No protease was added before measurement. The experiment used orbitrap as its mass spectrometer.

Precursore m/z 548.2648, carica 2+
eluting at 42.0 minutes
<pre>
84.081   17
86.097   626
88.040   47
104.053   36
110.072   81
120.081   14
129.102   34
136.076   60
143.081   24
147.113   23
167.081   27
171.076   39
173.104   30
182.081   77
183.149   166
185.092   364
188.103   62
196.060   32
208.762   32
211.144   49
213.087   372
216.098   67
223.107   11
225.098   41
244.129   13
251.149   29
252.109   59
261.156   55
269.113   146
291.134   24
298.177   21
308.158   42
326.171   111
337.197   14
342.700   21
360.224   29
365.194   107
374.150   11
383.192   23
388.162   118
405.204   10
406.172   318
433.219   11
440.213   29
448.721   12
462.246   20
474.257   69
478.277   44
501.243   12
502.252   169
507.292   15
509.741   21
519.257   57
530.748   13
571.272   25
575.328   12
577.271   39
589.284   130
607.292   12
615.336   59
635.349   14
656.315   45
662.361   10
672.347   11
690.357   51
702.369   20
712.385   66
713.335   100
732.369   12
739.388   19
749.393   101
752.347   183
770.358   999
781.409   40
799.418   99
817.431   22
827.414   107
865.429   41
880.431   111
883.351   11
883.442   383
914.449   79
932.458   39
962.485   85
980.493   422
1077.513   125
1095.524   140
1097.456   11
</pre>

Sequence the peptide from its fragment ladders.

Taking the precursor at m/z 548.2648 with its charge of 2+, we get a neutral mass of 1094.515 Da.

y fragments, read from the C-terminus, starting with one water and one proton (19.018):
y1 182.081: +163.063 = Y
y2 269.113: +87.032 = S
y3 406.172: +137.059 = H
y4 519.257: +113.085 = L/I
y5 656.315: +137.058 = H
y6 713.335: +57.020 = G
y7 770.358: +57.023 = G
y8 883.442: +113.084 = L/I
y9 980.493: +97.051 = P
Gap between the last y ion and the whole peptide (MH+): 115.03 = D

b series from the N-terminal end, starting value H+ (1.007):
b2 213.087: +212.080 = a gap (could be D + P, in either order)
b3 326.171: +113.084 = L/I
b4 383.192: +57.021 = G
b5 440.213: +57.021 = G
b6 577.271: +137.058 = H
b7 690.357: +113.086 = L/I
b8 827.414: +137.057 = H
b9 914.449: +87.035 = S
Spacing between the final b ion and MH+ minus water: 163.06 = Y

The matched peptide is DPIGGHIHSY, calculated mass 1094.515 Da. Note that the steps do not separate L from I.

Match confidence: 0.99
Annotated peaks: 770.36: y7, 86.10: L/I immonium, 980.49: y9, 883.44: y8, 213.09: b2, 185.09: a2, 406.17: y3, 752.35: y7-H2O, 183.15: internal PI-CO, 269.11: y2, 1095.52: precursor, 388.16: y3-H2O, 326.17: b3, 827.41: b8, 365.19: internal IGGH, 713.34: y6, 799.42: a8, 962.49: y9-H2O, 110.07: H immonium, 914.45: b9, 182.08: y1, 136.08: Y immonium, 252.11: internal GGH, 519.26: y4, 690.36: b7, 211.14: internal PI, 88.04: a1, 656.32: y5, 308.16: b3-H2O, 225.10: internal HS, 865.43: y8-H2O, 577.27: b6, 251.15: internal HI, 440.21: b5, 383.19: b4, 298.18: a3, 462.25: internal PIGGH, 448.72: b9-H2O^2, 575.33: internal PIGGHI, 501.24: y4-H2O, 433.22: y8-H2O^2, 672.35: b7-H2O, 405.20: b8-H2O^2, 662.36: a7